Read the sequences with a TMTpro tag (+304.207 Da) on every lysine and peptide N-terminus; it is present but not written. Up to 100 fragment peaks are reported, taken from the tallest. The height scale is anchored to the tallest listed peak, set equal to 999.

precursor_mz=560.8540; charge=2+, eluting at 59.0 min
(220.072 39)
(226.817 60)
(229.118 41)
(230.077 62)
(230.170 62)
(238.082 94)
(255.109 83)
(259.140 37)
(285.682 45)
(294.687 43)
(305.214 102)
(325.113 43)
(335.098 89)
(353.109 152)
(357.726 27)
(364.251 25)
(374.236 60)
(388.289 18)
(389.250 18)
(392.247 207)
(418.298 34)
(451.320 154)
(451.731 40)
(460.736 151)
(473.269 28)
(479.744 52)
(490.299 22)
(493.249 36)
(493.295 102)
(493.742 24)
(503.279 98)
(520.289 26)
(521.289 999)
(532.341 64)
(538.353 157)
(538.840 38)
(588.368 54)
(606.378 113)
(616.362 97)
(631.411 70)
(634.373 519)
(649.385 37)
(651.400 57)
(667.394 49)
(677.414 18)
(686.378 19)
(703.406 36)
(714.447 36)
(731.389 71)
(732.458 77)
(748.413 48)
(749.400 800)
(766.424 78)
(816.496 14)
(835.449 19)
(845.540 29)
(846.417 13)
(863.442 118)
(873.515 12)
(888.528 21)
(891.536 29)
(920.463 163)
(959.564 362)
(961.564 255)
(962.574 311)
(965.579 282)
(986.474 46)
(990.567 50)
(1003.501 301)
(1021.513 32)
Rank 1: LNVTLTR
Certainty: strong
Modified residues: only the fixed ones
Chemical formula: C43[13C]7H90N12[15N]2O14
Explained intensity: 8%
Bond coverage: 5 of 6
Neutral mass: 1119.693 Da
Order not fixed by the main ion series: T6-R7
Labelled peaks:
* 389.25 = y3
* 490.30 = y4
* 703.41 = y6
* 418.30 = b1
* 532.34 = b2
* 631.41 = b3
* 732.46 = b4
* 845.54 = b5
* 259.14 = y2-NH3
* 473.27 = y4-NH3
* 686.38 = y6-NH3
* 714.45 = b4-H2O
* 305.21 = intact tag

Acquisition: Peptides were generated by digestion with trypsin. Data were collected on Orbitrap Fusion Lumos.